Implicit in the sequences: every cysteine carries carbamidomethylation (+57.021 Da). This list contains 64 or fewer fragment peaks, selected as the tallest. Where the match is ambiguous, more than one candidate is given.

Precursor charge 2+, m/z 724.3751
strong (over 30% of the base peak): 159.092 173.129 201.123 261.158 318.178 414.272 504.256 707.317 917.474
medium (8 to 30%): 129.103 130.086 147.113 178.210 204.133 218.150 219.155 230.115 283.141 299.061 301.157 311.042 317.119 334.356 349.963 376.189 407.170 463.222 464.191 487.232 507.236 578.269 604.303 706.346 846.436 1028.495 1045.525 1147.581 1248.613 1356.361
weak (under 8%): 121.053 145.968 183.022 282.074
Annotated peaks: 147.113 = y1 +K, 261.158 = y2 +N, 604.303 = y5 +TQN, 846.436 = y7 +EL, 917.474 = y8 +A, 1045.525 = y9 +Q, 201.123 = b2 +TV, 129.103 = y1-H2O, 130.086 = y1-NH3, 1028.495 = y9-NH3, 173.129 = a2
Candidates, best first:
1. TVTTQAELTQNNK (very strong, 99%)
Molecular formula: C59H102N18O24
Intensity explained: 31%
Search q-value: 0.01
Source protein: Structural maintenance of chromosomes protein (LOC113499145, A0A7E5W3U5)
Taxon: Trichoplusia ni
Observed mass: 1446.736 Da
Stretches of unproven order: T1-V2, E7-L8, T9-N11

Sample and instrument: Organisms in this study: Spodoptera frugiperda and Trichoplusia ni. The sample: strain: High Five; material: cells; extract: tryptic peptides, high pH reversed-phase prefractionated; method: MaxQuant Andromeda peak list, HCD FTMS. For digestion, trypsin was used. Processing: isotope clusters collapsed and converted to charge 1; other peaks left as measured.